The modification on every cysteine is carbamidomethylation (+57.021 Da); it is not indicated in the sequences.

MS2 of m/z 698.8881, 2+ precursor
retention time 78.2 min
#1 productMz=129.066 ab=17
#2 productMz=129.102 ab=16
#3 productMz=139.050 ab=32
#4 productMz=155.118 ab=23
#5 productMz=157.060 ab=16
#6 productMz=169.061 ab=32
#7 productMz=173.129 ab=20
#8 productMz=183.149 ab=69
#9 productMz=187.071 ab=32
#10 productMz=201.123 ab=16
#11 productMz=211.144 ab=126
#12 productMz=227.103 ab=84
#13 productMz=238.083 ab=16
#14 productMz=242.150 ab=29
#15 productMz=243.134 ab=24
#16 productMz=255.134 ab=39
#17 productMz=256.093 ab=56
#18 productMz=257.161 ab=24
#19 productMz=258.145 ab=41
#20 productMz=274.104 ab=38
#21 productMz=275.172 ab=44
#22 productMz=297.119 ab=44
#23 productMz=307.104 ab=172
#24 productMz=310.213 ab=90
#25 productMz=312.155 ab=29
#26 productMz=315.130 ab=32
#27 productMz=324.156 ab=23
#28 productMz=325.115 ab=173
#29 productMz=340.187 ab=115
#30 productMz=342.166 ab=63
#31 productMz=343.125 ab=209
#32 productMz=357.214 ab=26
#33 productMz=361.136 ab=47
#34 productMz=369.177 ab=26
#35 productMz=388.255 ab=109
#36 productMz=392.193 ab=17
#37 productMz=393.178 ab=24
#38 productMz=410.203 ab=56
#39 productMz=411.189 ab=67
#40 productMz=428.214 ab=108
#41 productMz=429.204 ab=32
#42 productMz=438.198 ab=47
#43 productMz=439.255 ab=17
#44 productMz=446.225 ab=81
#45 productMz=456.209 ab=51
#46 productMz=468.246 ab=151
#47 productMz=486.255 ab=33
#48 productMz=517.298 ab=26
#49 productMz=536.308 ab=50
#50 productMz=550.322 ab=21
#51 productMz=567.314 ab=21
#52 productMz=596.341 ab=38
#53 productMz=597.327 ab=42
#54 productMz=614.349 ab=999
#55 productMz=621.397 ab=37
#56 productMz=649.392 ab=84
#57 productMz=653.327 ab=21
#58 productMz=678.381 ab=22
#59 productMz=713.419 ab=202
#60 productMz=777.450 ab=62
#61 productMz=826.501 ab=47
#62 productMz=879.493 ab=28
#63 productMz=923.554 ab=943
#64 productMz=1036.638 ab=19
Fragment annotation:
y1-H2O: 129.10
b2-H2O: 169.06
int. SI-CO: 173.13
int. IP-CO: 183.15
b2: 187.07
int. SI: 201.12
int. IP: 211.14
int. PE: 227.10
int. LQ: 242.15
int. EL: 243.13
b3-H2O: 256.09
y2-H2O: 257.16
y2-NH3: 258.15
b3: 274.10
y2: 275.17
int. PIV: 310.21
int. PEL: 340.19
b4-H2O: 343.13
y6^2+: 357.21
b4: 361.14
y3: 388.26
int. IVPE: 439.26
b5-H2O: 456.21
int. PELQ: 468.25
y4: 517.30
int. PIVPE: 536.31
y5-H2O: 596.34
y5-NH3: 597.33
y5: 614.35
int. PIVPEL: 649.39
y6: 713.42
y7: 826.50
y8: 923.55
y9: 1036.64
Potential peptides: {"EGSSIPIVPELQK": "99%"}
Mods: none
Calculated monoisotopic mass: 1395.7609 Da
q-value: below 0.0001
Order taken from the database: E1-G2, Q12-K13

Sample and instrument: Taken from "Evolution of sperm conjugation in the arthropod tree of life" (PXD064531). The sample: organism: Cuerna striata; material: spermatostyles (pooled from several males); extract: SDS-PAGE gel slice, in-gel tryptic digest; fraction: gel slice 2. Digested with trypsin. Source instrument: Orbitrap Fusion Lumos.